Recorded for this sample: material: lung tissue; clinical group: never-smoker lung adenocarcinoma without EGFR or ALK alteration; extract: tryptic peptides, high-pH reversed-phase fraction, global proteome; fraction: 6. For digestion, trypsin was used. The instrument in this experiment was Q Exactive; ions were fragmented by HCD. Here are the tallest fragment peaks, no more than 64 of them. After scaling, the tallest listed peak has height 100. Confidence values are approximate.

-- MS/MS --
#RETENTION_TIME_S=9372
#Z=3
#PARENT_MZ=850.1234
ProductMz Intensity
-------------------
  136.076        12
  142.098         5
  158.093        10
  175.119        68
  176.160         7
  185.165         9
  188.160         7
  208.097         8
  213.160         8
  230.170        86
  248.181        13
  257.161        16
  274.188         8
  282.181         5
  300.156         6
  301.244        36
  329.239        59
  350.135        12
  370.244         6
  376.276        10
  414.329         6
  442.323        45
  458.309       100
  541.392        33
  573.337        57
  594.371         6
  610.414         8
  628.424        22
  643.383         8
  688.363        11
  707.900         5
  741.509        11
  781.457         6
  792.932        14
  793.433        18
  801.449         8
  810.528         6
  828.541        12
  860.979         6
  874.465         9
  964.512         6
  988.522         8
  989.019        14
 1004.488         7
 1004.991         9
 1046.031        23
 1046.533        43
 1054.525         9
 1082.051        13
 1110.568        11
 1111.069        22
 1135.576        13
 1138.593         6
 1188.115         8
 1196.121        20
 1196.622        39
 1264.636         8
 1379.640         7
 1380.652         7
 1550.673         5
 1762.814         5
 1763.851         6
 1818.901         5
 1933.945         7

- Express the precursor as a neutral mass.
  Multiplying (m/z − 1.00728) by 3 gives a neutral mass of 2547.348 Da.

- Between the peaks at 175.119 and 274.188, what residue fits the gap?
  Between the peaks lies a gap of 99.069, matching valine (V), for which the residue mass is 99.068.

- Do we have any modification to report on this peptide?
  Yes, list a TMT 6/10/11-plex tag on the N-terminus.

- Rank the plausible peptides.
  (tmt)-VLVSLSAGGRDEGNYLDDALVR, 99%

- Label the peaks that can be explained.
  {"y1 +R": 175.119, "y2 +V": 274.188, "y4 +AL": 458.309, "y5 +D": 573.337, "y6 +D": 688.363, "y7 +L": 801.449, "y8 +Y": 964.512, "y10 +GN": 1135.576, "y12 +DE": 1379.640, "y19 2+": 1004.488, "y21 2+ +LV": 1110.568, "b1 +(tmt)-V": 329.239, "b2 +L": 442.323, "b3 +V": 541.392, "b4 +S": 628.424, "b5 +L": 741.509, "b6 +S": 828.541, "b14 2+": 792.932, "b15 2+ +Y": 874.465, "b17 2+ +LD": 988.522, "b18 2+ +D": 1046.031, "y1-NH3": 158.093, "y2-NH3": 257.161, "y3-NH3": 370.244, "b4-H2O": 610.414, "b6-H2O": 810.528, "a1": 301.244, "a2": 414.329, "internal-LV-CO": 185.165, "internal-LV": 213.160, "internal-DAL": 300.156, "Imm-Y": 136.076, "cleaved tag": 230.170, "b14 2+ isotope": 793.433, "b17 2+ isotope": 989.019, "y19 2+ isotope": 1004.991, "b18 2+ isotope": 1046.533, "y21 2+ isotope": 1111.069, "y12 isotope": 1380.652}

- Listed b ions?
  b1, b2, b3, b4, b5, b6, b14, b15, b17 and b18.

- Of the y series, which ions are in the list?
  y1, y2, y4, y5, y6, y7, y8, y10, y12, y19 and y21.